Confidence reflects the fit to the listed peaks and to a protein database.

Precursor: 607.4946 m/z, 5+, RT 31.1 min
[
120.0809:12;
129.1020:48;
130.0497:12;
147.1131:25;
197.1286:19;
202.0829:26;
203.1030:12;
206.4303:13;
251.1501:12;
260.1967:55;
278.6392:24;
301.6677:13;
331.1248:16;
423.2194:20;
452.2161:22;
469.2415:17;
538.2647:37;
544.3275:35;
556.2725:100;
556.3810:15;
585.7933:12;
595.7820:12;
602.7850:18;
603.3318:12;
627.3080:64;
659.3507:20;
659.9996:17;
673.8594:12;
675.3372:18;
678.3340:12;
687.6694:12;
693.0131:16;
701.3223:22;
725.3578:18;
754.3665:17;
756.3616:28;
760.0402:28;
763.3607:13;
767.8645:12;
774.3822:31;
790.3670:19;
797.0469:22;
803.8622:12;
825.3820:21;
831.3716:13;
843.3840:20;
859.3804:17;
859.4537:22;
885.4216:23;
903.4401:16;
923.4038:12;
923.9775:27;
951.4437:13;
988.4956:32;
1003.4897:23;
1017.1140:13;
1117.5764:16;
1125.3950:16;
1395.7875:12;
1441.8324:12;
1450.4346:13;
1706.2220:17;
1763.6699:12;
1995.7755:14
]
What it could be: {"KPENSAESNTEETKRTDLTQDDFHLK": "almost certain, 99%"}
PTMs: none | Formula: C126H201N37O50 | Theoretical neutral mass: 3032.4323 Da | Bond coverage: 15 of 25 | Source protein: Protein SAAL1 (SAAL1, Q96ER3) | Protein positions: 369-394 | Species: Homo sapiens | Measured neutral mass: 3032.437 Da | Stretches of unproven order: K1-N4, T13-L18, T19-Q20, F23-H24
Interpreted peaks: 120.0809 imm. F; 129.1020 y1-H2O; 147.1131 y1; 202.0829 int(NS); 251.1501 int(HL); 260.1967 y2; 278.6392 b5(2+); 331.1248 int(ENS); 452.2161 b4-NH3; 469.2415 b4; 538.2647 b5-H2O; 544.3275 y4; 556.2725 b5; 627.3080 b6; 659.3507 y5; 693.0131 y17(3+); 756.3616 b7; 760.0402 y19(3+); 774.3822 y6; 825.3820 b8-H2O; 843.3840 b8; 859.4537 y14(2+); 885.4216 y7-NH3; 923.9775 y15(2+); 988.4956 y16(2+); 1003.4897 y8

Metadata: The sample was taken from Homo sapiens. Recorded for this sample: clinical group: histologically normal; time: fetal; material: ovary; extract: basic reversed-phase peptide fractionation; method: basic reversed-phase fractionation, LTQ Orbitrap Elite; fraction: 20. The proteins had been digested by trypsin. Spectra were acquired by HCD fragmentation.